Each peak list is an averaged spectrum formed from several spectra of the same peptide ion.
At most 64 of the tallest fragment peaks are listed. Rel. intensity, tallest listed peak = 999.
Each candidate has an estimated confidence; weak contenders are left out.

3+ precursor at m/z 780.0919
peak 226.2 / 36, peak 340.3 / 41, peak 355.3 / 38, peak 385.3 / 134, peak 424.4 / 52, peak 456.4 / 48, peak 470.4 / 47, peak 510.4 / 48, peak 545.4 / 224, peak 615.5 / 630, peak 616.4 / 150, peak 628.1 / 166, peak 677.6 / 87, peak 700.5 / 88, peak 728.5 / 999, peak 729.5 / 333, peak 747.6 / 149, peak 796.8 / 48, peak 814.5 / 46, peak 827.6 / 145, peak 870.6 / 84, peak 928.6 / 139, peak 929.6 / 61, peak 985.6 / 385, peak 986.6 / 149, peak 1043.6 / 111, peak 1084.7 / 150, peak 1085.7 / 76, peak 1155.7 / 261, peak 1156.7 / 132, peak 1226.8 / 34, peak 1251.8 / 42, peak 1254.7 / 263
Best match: TKLDPSEVGDIVVGTVLAPGSQR, good, 90%
Modifications: none; Theoretical neutral mass: 2337.2540 Da; Explained intensity: 81%
Explained peaks:
615.5,y6
616.4,y6 M+1
628.1,b12 2+
677.6,b13 2+
728.5,y7
729.5,y7 M+1
747.6,b15-H2O 2+
827.6,y8
870.6,b8
928.6,y9
929.6,y9 M+1
985.6,y10
986.6,y10 M+1
1084.7,y11
1085.7,y11 M+1
1155.7,b11
1156.7,b11 M+1
1226.8,a12
1254.7,b12

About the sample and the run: Sampled organism(s): Zea mays. Frag. method: HCD. Expect fragment mass errors of up to 0.5 m/z.